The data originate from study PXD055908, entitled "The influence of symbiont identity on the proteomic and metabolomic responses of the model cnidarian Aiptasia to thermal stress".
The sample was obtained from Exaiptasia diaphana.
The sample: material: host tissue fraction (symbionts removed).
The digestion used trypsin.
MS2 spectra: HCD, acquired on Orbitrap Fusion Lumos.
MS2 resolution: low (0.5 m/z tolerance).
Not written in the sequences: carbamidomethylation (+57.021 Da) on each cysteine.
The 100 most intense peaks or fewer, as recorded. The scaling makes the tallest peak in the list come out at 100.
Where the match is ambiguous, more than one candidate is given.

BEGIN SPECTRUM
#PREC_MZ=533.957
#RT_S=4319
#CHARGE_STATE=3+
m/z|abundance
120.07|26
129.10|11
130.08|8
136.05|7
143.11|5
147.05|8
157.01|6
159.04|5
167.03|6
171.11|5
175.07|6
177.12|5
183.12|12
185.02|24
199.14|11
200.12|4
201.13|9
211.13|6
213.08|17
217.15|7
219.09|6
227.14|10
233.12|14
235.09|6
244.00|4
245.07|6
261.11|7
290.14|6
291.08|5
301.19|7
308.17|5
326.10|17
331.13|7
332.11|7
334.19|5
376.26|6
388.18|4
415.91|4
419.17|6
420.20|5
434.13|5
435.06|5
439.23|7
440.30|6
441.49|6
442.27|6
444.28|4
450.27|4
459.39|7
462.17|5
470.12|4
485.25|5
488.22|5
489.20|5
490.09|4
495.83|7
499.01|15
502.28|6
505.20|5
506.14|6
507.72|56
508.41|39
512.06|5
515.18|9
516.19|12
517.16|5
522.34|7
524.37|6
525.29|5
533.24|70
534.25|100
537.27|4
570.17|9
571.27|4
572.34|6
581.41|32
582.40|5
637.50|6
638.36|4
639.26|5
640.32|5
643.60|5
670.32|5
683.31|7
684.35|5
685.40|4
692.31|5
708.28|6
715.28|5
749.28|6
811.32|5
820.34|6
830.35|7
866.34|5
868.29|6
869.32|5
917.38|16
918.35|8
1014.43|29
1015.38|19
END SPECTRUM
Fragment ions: no ion series assigned
Shortlist: none found